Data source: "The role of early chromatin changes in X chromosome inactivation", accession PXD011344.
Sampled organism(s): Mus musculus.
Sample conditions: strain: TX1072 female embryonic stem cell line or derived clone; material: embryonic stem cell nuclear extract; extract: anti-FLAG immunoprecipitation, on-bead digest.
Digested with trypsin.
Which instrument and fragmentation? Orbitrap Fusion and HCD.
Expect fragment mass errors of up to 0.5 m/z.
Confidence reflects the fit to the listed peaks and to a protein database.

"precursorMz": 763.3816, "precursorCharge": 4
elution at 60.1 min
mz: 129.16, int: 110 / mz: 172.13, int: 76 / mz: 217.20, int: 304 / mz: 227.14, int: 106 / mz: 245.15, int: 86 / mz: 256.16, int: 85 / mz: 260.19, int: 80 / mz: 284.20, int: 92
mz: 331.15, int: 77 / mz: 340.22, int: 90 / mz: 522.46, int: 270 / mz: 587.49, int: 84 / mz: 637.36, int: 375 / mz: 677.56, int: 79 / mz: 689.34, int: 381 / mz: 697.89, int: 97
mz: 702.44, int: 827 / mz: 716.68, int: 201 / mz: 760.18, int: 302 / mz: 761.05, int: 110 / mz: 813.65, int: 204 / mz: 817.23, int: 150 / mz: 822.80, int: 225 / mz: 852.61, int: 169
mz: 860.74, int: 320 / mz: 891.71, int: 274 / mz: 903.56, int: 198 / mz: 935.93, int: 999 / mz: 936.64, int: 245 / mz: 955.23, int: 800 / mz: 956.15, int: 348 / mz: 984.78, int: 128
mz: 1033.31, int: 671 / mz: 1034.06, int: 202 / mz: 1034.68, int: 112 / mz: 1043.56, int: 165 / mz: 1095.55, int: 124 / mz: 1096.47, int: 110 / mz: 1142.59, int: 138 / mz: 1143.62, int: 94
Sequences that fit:
- RSTGQGVEGNGVPWGTPPRDSGWSPLDIK | 0.90
Modified residues: none; Formula: C133H204N40O43; Monoisotopic mass: 3049.5006 Da; Mass error: -1.1 ppm; Backbone bonds with an ion: 7 of 28; Protein: RIKEN cDNA 2900026A02 gene (2900026A02Rik, A0A1B0GR85); Stretches of unproven order: R1-S2, T3-G6, V7-N10, P13-W14, G15-D27, I28-K29
Identified fragments:
mz: 129.16, int: 110 a1 or y1-H2O / mz: 172.13, int: 76 none / mz: 217.20, int: 304 none / mz: 227.14, int: 106 b2-NH3 / mz: 245.15, int: 86 none / mz: 256.16, int: 85 none / mz: 260.19, int: 80 y2 / mz: 284.20, int: 92 none
mz: 331.15, int: 77 none / mz: 340.22, int: 90 none / mz: 522.46, int: 270 b11^2+ / mz: 587.49, int: 84 b6 / mz: 637.36, int: 375 y17^3+ or y11^2+ / mz: 677.56, int: 79 none / mz: 689.34, int: 381 y19^3+ / mz: 697.89, int: 97 none
mz: 702.44, int: 827 none / mz: 716.68, int: 201 none / mz: 760.18, int: 302 none / mz: 761.05, int: 110 none / mz: 813.65, int: 204 y15^2+ / mz: 817.23, int: 150 none / mz: 822.80, int: 225 none / mz: 852.61, int: 169 none
mz: 860.74, int: 320 none / mz: 891.71, int: 274 none / mz: 903.56, int: 198 none / mz: 935.93, int: 999 none / mz: 936.64, int: 245 y27^3+ / mz: 955.23, int: 800 y17^2+ / mz: 956.15, int: 348 none / mz: 984.78, int: 128 none
mz: 1033.31, int: 671 y19^2+ / mz: 1034.06, int: 202 none / mz: 1034.68, int: 112 none / mz: 1043.56, int: 165 b11 / mz: 1095.55, int: 124 none / mz: 1096.47, int: 110 none / mz: 1142.59, int: 138 b12 / mz: 1143.62, int: 94 b12 13C